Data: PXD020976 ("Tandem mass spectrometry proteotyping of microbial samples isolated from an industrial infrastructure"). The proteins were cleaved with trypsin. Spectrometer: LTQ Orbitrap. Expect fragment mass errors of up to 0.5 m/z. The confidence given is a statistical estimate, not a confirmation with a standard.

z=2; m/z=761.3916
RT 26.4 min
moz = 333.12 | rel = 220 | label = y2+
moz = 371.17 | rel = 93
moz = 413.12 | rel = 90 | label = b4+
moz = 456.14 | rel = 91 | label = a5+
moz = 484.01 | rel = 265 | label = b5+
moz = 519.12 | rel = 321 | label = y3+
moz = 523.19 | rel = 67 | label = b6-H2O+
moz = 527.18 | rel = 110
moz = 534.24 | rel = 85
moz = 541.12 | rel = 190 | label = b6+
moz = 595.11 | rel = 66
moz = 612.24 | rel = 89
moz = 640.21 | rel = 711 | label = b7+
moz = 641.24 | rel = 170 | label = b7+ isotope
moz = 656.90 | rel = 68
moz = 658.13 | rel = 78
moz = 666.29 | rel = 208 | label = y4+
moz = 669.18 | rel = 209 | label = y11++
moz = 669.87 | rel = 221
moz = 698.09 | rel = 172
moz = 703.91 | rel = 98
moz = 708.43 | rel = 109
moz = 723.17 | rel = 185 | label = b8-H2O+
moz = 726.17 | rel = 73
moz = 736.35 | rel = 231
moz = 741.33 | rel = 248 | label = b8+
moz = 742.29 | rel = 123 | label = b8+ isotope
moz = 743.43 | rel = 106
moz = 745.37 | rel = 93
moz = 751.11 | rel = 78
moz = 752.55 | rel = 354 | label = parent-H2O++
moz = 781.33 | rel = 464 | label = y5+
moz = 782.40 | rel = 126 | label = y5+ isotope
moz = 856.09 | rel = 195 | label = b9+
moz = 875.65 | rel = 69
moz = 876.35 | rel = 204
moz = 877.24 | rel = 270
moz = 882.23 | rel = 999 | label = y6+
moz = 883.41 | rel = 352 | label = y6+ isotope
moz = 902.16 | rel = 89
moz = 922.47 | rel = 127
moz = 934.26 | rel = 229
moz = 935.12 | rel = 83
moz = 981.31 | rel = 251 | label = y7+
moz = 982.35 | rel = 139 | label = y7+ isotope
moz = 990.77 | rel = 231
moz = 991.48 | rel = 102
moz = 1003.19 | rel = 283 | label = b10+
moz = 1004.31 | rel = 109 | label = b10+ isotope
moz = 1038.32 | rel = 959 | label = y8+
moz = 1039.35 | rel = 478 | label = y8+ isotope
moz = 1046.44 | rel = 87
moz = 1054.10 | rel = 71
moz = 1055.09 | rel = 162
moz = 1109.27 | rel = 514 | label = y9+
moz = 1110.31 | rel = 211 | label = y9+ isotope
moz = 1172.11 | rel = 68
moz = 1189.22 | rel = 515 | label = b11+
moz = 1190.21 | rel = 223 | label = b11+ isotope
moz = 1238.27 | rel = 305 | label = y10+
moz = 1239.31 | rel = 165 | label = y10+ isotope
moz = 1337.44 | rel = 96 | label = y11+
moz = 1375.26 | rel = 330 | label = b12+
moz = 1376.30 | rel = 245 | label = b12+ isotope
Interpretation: IAVEAGVTDFWWK
ID confidence: 99%
Lower-ranked matches: -
Formula: C74H104N16O19
Mass error: +1.5 ppm
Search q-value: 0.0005
Protein match: Transketolase (tkt, A0A2N4TPI9)
Position in protein: 618-630
Order not shown by the fragments: I1-A2